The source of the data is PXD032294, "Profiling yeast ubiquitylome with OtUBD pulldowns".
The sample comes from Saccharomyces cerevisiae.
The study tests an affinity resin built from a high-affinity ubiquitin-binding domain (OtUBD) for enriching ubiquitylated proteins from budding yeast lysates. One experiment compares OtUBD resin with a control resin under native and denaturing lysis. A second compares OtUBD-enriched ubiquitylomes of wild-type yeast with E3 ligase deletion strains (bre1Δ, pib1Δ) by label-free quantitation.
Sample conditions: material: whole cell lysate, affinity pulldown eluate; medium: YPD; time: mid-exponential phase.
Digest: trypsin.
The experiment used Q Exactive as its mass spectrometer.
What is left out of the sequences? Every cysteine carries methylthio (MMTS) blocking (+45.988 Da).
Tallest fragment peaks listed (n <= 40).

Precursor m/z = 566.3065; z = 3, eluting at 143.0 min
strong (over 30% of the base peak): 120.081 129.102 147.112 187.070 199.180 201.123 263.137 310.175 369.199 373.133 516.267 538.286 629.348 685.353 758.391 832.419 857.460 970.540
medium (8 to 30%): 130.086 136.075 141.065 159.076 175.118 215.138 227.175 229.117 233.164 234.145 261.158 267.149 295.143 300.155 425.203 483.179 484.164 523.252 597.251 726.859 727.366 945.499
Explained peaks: 175.12 -> y1, 369.20 -> y3, 516.27 -> y4, 629.35 -> y5, 758.39 -> y6, 857.46 -> y7, 970.54 -> y8, 227.18 -> b2, 727.37 -> b6, 726.86 -> y12-H2O(2+), 199.18 -> a2, 201.12 -> int VE-CO, 229.12 -> int VE, 233.16 -> int LF-CO, 261.16 -> int LF, 373.13 -> int QDE, 120.08 -> immonium F
Proposed peptide: LLQDEQLVELFGHR, 0.99
Modifications: none; Molecular formula: C76H121N21O23; Calculated monoisotopic mass: 1695.8944 Da; Precursor mass error: +1.9 ppm; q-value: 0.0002; Protein: Uncharacterized protein YNL011C (YNL011C, P53980); Residues: 65-78; Species: Saccharomyces cerevisiae; Measured neutral mass: 1695.898 Da